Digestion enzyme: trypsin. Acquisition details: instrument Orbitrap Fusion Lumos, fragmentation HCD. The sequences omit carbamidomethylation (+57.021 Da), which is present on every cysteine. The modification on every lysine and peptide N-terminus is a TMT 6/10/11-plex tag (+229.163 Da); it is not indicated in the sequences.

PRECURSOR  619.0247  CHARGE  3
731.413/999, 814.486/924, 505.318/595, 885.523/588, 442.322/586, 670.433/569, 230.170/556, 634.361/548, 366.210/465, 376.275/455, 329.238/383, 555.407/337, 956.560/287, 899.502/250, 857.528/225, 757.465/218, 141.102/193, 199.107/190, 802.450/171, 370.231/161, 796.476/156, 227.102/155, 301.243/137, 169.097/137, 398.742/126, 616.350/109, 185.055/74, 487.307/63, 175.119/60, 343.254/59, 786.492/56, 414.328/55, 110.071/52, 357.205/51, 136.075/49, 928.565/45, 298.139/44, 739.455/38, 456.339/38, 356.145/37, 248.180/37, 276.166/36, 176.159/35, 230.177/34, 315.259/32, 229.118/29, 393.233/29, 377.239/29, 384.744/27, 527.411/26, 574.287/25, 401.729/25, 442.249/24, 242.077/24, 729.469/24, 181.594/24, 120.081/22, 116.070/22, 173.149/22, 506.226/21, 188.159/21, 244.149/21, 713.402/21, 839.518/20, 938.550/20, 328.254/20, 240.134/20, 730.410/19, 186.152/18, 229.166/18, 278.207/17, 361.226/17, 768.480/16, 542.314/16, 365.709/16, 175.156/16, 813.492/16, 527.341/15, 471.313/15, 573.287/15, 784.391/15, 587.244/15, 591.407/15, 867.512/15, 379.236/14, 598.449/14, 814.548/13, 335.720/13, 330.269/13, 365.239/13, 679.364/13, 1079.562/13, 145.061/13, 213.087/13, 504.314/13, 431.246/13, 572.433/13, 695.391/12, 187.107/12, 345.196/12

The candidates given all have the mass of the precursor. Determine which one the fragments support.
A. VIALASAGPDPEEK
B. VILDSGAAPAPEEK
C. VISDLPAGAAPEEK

(B)

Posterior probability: 0.99
What each peak is: 141.102 -> int AP-CO | 145.061 -> int SG | 169.097 -> int AP | 199.107 -> int PE-CO | 227.102 -> int PE | 229.118 -> int LD | 230.170 -> whole tag | 240.134 -> int AAP | 298.139 -> int APE | 301.243 -> a1 | 329.238 -> b1 | 356.145 -> int PEE | 357.205 -> y4-H2O++ | 366.210 -> y4++ | 376.275 -> y1 | 401.729 -> y5++ | 414.328 -> a2 | 442.322 -> b2 | 487.307 -> y2-H2O | 505.318 -> y2 | 527.411 -> a3 | 555.407 -> b3 | 616.350 -> y3-H2O | 634.361 -> y3 | 670.433 -> b4 | 713.402 -> y4-H2O | 729.469 -> a5 | 731.413 -> y4 | 739.455 -> b5-H2O | 757.465 -> b5 | 786.492 -> a6 | 796.476 -> b6-H2O | 802.450 -> y5 | 814.486 -> b6 | 857.528 -> a7 | 867.512 -> b7-H2O | 885.523 -> b7 | 899.502 -> y6 | 928.565 -> a8 | 938.550 -> b8-H2O | 956.560 -> b8